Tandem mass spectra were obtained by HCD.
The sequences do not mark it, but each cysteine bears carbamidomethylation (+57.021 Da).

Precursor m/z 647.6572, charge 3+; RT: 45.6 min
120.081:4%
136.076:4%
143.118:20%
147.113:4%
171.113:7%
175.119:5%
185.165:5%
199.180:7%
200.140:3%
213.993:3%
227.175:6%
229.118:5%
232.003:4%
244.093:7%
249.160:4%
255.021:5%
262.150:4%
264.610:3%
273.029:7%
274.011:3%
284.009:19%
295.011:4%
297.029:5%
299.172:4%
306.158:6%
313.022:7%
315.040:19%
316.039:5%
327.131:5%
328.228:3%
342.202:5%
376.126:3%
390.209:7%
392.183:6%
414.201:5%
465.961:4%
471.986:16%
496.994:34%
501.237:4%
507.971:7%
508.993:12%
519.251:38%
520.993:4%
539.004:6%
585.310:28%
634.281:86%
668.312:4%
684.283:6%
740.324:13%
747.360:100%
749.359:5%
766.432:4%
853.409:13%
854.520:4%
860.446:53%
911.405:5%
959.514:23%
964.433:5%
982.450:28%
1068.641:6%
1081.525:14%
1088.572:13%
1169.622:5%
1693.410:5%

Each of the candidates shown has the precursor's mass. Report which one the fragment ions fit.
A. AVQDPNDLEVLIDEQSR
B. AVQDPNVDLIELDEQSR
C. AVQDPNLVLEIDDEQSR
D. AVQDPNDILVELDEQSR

A fits best.

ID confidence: 0.99
Ions assigned: 143.118 (a2), 171.113 (b2), 175.119 (y1), 199.180 (int LI-CO), 227.175 (int LI), 229.118 (int DL), 244.093 (int QD), 262.150 (y2), 299.172 (b3), 327.131 (int DPN), 342.202 (int LEV), 390.209 (y3), 414.201 (b4), 501.237 (y4-H2O), 519.251 (y4), 634.281 (y5), 740.324 (b7), 747.360 (y6), 853.409 (b8), 860.446 (y7), 959.514 (y8), 964.433 (b9-H2O), 982.450 (b9), 1081.525 (b10), 1088.572 (y9)